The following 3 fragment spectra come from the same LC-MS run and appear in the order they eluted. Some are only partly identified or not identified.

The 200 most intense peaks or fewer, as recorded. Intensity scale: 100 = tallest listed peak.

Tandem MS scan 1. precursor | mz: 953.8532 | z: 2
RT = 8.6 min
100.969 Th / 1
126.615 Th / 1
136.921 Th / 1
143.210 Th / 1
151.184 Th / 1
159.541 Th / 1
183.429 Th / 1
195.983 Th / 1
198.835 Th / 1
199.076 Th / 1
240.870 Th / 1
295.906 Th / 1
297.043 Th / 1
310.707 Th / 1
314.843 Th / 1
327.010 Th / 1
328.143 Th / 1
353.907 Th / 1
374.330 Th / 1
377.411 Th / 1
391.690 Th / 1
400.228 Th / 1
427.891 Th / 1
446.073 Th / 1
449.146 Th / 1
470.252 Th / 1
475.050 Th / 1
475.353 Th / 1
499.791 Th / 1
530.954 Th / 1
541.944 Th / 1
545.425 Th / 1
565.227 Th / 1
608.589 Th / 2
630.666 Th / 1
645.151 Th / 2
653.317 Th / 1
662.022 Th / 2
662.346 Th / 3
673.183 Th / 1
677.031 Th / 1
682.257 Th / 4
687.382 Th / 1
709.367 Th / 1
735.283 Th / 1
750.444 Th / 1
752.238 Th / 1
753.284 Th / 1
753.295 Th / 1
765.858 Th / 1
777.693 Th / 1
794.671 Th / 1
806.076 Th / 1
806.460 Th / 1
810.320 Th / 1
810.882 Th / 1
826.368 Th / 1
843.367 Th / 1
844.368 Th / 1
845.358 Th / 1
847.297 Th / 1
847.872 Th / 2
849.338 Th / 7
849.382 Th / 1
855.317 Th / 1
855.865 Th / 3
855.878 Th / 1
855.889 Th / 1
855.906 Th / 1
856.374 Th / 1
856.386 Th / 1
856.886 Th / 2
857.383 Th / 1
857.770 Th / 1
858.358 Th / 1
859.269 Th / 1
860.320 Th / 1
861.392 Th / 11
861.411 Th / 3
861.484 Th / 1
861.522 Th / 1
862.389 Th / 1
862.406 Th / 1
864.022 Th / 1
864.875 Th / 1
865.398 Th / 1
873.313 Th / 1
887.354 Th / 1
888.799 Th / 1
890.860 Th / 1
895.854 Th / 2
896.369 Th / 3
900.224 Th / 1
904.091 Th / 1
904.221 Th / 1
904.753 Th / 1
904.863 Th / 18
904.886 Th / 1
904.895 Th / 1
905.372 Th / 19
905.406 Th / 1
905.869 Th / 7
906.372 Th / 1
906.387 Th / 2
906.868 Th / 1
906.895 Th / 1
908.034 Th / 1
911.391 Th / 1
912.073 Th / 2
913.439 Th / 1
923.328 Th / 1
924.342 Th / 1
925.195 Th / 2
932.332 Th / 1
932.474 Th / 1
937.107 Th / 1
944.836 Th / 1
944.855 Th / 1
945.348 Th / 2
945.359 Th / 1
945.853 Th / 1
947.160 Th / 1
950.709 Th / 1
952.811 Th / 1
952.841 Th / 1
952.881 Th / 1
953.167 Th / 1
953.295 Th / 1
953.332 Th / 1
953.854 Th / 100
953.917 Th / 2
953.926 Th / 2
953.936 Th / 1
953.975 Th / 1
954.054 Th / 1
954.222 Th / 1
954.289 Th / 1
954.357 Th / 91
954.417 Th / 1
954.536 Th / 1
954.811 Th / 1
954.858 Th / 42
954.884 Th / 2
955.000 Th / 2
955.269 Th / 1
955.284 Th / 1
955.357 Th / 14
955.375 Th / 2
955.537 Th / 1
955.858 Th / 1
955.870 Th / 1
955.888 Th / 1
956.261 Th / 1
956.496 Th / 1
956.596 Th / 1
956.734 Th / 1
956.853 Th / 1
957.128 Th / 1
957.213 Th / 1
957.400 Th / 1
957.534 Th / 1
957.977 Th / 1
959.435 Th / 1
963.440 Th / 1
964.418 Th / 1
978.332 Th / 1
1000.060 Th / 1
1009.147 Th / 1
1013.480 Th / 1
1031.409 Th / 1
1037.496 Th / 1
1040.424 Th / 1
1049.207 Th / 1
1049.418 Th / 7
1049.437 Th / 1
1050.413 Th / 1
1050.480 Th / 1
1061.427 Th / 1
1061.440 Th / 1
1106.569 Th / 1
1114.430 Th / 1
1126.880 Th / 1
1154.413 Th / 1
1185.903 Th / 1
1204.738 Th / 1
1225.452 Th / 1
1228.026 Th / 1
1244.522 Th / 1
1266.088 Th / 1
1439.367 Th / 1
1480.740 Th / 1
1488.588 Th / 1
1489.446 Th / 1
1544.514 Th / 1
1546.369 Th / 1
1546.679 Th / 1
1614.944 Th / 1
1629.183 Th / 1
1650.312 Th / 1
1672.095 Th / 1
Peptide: KRDS(ph)DAGSS(ph)T(ph)PTTSTR - 0.35; alternatively KRDS(ph)DAGS(ph)ST(ph)PTTSTR - 0.20; alternatively none of these - 0.45
What each peak is (first sequence):
400.228	b3
446.073	internal S(ph)T(ph)P
662.346	y6
682.257	b5
735.283	b6-H2O
753.295	b6
810.320	b7
843.367	y7
904.863	precursor-H3PO4^2
905.372	precursor-H3PO4^2 M+1
905.869	precursor-H3PO4^2 M+2
906.372	precursor-H3PO4^2 M+3
944.855	precursor-H2O^2
945.359	precursor-H2O^2 M+1
945.853	precursor-H2O^2 M+2
953.854	precursor^2
1154.413	y10
1225.452	y11
1489.446	y13-H2O
1544.514	b13

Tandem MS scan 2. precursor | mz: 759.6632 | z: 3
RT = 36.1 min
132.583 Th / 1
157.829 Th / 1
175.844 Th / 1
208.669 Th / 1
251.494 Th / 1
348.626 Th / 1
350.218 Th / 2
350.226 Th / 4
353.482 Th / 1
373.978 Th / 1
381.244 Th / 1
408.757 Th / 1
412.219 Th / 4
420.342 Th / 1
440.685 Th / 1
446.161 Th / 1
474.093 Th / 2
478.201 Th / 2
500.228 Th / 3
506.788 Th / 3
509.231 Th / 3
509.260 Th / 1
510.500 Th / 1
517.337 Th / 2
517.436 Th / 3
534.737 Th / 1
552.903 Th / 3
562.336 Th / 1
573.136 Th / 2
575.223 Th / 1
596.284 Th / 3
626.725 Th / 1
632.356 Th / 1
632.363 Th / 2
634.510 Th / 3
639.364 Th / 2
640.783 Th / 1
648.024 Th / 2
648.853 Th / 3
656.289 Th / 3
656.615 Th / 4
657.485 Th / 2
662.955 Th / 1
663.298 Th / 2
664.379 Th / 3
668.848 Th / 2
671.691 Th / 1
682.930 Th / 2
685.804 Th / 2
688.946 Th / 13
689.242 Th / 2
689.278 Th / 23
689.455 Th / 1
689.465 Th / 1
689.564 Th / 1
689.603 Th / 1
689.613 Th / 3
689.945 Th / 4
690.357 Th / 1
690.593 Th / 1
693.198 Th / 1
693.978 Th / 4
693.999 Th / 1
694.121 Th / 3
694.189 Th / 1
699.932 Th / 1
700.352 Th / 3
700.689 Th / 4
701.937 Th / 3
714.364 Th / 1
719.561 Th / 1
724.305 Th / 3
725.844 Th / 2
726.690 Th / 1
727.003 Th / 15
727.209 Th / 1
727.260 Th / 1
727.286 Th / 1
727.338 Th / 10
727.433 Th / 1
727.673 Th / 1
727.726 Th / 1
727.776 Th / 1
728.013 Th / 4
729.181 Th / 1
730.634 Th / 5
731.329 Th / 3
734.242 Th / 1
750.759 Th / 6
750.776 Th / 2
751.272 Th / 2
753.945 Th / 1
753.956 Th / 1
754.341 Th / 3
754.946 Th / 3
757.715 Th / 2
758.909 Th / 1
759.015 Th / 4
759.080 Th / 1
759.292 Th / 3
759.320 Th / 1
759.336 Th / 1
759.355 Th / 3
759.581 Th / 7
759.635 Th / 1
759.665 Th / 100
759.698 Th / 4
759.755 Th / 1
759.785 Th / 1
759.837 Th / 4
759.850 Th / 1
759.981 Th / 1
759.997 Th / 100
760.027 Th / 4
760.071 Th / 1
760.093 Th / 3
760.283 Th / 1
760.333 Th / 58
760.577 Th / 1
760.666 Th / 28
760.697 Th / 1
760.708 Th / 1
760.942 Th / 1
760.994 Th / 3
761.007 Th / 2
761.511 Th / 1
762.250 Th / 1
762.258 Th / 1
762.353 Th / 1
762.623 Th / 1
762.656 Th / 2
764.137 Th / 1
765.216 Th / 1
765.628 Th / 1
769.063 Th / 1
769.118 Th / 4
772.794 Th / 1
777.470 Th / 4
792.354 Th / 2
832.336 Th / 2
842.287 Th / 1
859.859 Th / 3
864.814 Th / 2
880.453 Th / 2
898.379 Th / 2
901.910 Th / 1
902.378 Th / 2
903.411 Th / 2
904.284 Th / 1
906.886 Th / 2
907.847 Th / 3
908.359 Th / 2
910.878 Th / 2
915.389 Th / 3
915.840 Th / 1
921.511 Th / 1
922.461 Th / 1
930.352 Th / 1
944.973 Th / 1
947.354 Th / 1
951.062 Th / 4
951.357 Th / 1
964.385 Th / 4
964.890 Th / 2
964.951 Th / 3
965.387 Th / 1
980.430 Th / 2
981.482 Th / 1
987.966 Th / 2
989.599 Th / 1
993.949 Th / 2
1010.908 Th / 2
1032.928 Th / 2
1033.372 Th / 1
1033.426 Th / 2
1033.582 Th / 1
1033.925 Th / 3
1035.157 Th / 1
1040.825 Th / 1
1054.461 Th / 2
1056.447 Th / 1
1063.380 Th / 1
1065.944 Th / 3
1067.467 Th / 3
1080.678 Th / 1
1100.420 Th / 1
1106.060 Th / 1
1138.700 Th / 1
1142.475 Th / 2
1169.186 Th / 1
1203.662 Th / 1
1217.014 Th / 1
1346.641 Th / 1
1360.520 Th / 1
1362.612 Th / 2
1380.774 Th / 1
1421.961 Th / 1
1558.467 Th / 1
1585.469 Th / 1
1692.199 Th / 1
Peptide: VIHLSNLPHS(ph)GY(ph)S(ph)DSAVLK - 0.95
What each peak is:
350.218	b3
412.219	internal SNLP
517.337	y5
632.363	y6
664.379	b6
688.946	y17^3
689.278	y17^3 M+1
727.003	precursor-H3PO4^3
750.759	y12^2
759.665	precursor^3
777.470	b7
907.847	y15^2
910.878	b16-H3PO4^2
915.389	y16-H3PO4^2
915.840	b15-NH3^2
951.357	b16-NH3^2
964.385	y16^2
964.890	y16^2 M+1
965.387	y16^2 M+2
1032.928	y17^2
1033.426	y17^2 M+1
1033.925	y17^2 M+2
1065.944	b18^2

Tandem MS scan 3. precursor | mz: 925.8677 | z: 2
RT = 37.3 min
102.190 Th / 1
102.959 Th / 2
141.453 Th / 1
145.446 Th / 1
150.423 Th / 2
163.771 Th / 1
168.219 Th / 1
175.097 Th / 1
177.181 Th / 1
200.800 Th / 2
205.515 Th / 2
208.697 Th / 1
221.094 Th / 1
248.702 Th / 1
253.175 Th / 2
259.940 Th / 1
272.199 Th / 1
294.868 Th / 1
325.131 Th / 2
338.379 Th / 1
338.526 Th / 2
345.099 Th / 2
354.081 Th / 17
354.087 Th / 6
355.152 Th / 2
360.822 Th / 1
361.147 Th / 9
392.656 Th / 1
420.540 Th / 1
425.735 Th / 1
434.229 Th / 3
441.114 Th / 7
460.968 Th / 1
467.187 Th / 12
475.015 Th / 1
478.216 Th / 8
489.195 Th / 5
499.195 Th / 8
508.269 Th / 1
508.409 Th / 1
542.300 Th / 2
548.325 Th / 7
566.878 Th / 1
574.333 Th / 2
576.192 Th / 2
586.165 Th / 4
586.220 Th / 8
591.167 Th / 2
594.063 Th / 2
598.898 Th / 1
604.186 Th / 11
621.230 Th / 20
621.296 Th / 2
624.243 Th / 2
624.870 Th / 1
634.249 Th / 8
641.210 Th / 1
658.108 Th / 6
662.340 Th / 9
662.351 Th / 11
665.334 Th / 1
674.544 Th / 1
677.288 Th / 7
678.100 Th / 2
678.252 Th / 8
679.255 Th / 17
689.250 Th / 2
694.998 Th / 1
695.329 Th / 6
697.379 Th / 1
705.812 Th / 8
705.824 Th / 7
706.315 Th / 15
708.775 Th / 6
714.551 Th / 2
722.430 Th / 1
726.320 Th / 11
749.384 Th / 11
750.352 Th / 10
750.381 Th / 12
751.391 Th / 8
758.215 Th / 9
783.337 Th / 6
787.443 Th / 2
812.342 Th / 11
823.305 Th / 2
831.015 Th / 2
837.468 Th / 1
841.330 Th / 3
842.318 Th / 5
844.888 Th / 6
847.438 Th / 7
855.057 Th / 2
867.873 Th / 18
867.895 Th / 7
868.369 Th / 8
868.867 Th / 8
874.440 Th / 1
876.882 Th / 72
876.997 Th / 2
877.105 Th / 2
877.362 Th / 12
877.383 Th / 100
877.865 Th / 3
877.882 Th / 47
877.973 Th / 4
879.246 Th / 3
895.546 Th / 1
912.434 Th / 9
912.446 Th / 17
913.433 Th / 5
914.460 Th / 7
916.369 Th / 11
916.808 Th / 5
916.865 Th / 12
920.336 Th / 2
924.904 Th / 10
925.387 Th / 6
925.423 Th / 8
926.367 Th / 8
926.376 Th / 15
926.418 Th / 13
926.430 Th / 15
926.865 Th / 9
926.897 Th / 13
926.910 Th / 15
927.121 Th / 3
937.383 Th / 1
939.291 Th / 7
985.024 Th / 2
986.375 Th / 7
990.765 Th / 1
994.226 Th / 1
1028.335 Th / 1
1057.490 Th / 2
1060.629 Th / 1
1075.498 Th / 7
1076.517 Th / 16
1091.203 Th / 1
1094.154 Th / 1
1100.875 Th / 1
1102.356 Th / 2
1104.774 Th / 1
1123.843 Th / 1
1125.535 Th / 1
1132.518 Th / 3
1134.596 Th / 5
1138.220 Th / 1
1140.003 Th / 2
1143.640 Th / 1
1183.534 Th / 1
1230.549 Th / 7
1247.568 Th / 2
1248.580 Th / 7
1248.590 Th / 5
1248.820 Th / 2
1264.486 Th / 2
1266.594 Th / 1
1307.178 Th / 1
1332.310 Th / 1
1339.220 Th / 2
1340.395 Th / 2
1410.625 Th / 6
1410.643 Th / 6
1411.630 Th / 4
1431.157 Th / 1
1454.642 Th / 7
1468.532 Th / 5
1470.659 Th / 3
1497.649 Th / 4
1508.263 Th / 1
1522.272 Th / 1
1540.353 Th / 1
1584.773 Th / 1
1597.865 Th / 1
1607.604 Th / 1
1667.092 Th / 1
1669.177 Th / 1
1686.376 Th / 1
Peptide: S(ph)WSYN(deam)GYYSDLSTAR - 0.75; alternatively none of these - 0.25
What each peak is:
354.087	b2
434.229	y4
441.114	b3
586.165	b4-H2O
604.186	b4
621.230	b5-H3PO4
662.351	y6
678.252	b6-H3PO4
705.812	y12^2
749.384	y7
758.215	b6-H2O
841.330	b7-H3PO4
876.882	precursor-H3PO4^2
912.446	y8
939.291	b7
1057.490	y9-H2O
1075.498	y9
1102.356	b8
1132.518	y10
1230.549	y11-NH3
1247.568	y11
1410.625	y12
1411.630	y12 M+1
1497.649	y13

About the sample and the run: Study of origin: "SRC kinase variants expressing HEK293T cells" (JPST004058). Sample source (organism): Homo sapiens. Conditions of this sample: strain: HEK293T; material: cell lysate; extract: TiO2 phosphopeptide enrichment. Peptides were generated by digestion with trypsin.